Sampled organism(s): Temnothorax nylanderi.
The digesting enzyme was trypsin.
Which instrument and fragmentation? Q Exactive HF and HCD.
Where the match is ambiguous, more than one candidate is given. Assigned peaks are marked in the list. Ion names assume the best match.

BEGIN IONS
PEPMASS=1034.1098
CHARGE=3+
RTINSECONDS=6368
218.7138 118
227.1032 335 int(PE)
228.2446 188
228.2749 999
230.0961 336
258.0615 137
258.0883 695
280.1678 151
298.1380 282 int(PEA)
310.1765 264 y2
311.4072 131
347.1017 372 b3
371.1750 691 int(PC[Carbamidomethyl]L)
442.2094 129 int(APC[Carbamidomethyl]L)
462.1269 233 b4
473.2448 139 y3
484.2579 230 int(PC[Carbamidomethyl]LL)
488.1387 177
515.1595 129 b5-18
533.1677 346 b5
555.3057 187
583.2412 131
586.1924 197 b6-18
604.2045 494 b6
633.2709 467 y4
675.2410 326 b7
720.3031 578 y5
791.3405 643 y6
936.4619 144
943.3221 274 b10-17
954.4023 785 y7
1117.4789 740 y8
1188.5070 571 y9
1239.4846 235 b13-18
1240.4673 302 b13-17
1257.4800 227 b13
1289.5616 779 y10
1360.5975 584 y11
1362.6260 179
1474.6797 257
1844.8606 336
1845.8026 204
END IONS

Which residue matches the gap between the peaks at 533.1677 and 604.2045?
Peak-to-peak difference 71.0368; matches alanine (A), residue mass 71.0371.

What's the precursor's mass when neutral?
Evaluating 3 × (m/z − 1.00728) gives 3099.308 Da.

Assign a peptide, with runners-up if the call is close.
- DAC[Carbamidomethyl]DAAANGNPEAPC[Carbamidomethyl]LLATAYYASC[Carbamidomethyl]YYK, 0.99

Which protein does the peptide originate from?
Apolipophorins (LOC112453878, A0A6J1PMU0, Temnothorax curvispinosus), residues 3014 to 3041 (shared; other genes: 1).

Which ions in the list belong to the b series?
b3, b4, b5, b6, b7 and b13.

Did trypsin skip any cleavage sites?
Zero missed sites.

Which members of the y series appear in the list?
y2, y3, y4, y5, y6, y7, y8, y9, y10 and y11.